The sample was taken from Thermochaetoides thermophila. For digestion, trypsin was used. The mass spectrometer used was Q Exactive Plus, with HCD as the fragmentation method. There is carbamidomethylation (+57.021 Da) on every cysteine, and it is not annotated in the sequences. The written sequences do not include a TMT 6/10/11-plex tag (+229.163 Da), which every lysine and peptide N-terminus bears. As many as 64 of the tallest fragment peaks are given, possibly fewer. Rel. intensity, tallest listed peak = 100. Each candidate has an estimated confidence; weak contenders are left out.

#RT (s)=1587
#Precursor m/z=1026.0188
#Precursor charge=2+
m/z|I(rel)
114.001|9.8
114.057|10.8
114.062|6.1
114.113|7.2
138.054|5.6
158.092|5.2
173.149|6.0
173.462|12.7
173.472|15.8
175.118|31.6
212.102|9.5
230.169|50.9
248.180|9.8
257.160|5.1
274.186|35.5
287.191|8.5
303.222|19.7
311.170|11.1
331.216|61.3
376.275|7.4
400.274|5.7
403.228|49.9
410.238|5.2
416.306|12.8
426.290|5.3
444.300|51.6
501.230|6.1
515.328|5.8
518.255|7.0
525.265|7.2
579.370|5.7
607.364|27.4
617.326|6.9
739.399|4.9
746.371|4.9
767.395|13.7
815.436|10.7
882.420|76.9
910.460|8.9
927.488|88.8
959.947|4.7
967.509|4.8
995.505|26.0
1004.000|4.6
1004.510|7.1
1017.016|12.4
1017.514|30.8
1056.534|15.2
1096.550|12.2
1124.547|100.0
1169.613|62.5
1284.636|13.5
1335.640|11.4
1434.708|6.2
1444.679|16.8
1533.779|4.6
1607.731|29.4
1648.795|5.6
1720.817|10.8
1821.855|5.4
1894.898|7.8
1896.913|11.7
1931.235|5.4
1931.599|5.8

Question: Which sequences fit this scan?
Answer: TIYCDLEPNVVDEVR
Probability correct: 0.99

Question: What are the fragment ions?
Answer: 175.118 y1 +R, 274.186 y2 +V, 403.228 y3 +E, 518.255 y4 +D, 617.326 y5 +V, 927.488 y8 +PNV, 1056.534 y9 +E, 1169.613 y10 +L, 1284.636 y11 +D, 1444.679 y12 +C, 1607.731 y13 +Y, 1720.817 y14 +I, 331.216 b1 +T, 444.300 b2 +I, 607.364 b3 +Y, 767.395 b4 +C, 882.420 b5 +D, 995.505 b6 +L, 1124.547 b7 +E, 1335.640 b9 +PN, 1434.708 b10 +V, 1533.779 b11 +V, 1648.795 b12 +D, 158.092 y1-17, 257.160 y2-17, 501.230 y4-17, 910.460 y8-17, 426.290 b2-18, 303.222 a1, 416.306 a2, 579.370 a3, 739.399 a4, 967.509 a6, 1096.550 a7, 1017.016 precursor-18^2+, 212.102 internal PN, 311.170 internal PNV, 410.238 internal PNVV, 525.265 internal PNVVD, 230.169 intact tag

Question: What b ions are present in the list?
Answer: b1, b2, b3, b4, b5, b6, b7, b9, b10, b11 and b12.

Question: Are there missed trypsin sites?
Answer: No site was missed.

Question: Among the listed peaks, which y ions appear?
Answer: y1, y2, y3, y4, y5, y8, y9, y10, y11, y12, y13 and y14.

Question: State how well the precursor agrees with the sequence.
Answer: We calculate m/z 1026.0195, so the error is -0.7 ppm.